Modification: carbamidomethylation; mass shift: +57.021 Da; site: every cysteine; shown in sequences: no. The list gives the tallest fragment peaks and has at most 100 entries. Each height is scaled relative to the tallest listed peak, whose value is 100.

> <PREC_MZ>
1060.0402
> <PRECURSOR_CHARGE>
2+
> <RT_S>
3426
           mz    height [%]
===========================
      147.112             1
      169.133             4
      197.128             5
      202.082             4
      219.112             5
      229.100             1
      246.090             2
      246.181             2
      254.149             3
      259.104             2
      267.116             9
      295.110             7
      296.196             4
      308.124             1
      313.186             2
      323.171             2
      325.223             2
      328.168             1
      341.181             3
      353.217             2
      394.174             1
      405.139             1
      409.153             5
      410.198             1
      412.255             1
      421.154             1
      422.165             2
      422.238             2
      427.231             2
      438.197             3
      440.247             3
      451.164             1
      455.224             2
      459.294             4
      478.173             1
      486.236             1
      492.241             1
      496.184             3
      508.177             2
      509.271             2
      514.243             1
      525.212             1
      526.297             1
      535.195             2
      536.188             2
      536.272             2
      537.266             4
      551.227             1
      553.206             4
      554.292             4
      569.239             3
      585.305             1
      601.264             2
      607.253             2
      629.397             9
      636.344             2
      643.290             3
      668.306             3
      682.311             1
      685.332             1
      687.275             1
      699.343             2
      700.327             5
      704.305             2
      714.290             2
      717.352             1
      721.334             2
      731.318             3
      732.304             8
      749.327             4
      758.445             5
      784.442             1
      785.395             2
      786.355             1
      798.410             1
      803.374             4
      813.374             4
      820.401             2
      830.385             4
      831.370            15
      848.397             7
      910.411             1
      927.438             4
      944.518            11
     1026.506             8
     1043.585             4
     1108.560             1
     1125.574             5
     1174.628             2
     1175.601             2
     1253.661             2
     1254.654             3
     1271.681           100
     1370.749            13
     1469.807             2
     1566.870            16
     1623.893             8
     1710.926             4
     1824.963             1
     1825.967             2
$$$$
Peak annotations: y1+ +K = 147.112, y2+ +V = 246.181, y4+ +NV = 459.294, y6+ +GL = 629.397, y7+ +E = 758.445, y8+ +W = 944.518, y9+ +V = 1043.585, y10+ +M = 1174.628, y11+ +P = 1271.681, y11++ = 636.344, y12+ +V = 1370.749, y13+ +V = 1469.807, y14+ +P = 1566.870, y15+ +G = 1623.893, y16+ +S = 1710.926, y17+ +N = 1824.963, b2+ +YM = 295.110, b3+ +N = 409.153, b4+ +S = 496.184, b5+ +G = 553.206, b7+ +PV = 749.327, b8+ +V = 848.397, y11-H2O+ = 1253.661, y11-NH3+ = 1254.654, b4-H2O+ = 478.173, b5-H2O+ = 535.195, b7-H2O+ = 731.318, b7-NH3+ = 732.304, b8-H2O+ = 830.385, b8-NH3+ = 831.370, b9-H2O+ = 927.438, a2+ = 267.116, a5+ = 525.212, a7+ = 721.334, a8+ = 820.401, int PV-CO = 169.133, int PV = 197.128, int NS = 202.082, int PM = 229.100, int MN = 246.090, int GPV = 254.149, int NSG = 259.104, int PVV = 296.196, int NVV = 313.186, int VPM = 328.168, int SGPV = 341.181, int GPVV = 353.217, int WEGL = 486.236, int PMVWE = 643.290, y17+ isotope = 1825.967
Possible sequences:
1. YMNSGPVVPMVWEGLNVVK (almost certain, 99%)
PTMs: none
Theoretical neutral mass: 2118.0642 Da
Precursor mass error: +0.8 ppm
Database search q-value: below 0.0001
Protein match: Nucleoside diphosphate kinase (NEZAVI_LOCUS5483, A0A9P0H2L0)
Residues: 67-85
Protein's organism: Nezara viridula
Order taken from the database: Y1-M2, G14-L15, N16-V17

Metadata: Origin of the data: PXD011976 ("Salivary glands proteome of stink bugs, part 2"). Species sampled: Nezara viridula. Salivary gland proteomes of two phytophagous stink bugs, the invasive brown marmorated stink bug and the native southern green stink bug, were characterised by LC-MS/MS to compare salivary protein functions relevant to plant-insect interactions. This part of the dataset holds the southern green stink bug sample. Salivary glands from four mature females dissected, crushed and sonicated in extraction buffer; reduced, alkylated, cleaned up with a 2D Clean-Up Kit, digested in solution with trypsin; LC-MS/MS on Q Exactive Plus, positive ion mode. The sample: material: salivary glands; sex and stage: mature female; extract: soluble protein extract, trypsin digest. Proteins were digested with trypsin. The experiment used Q Exactive Plus as its mass spectrometer.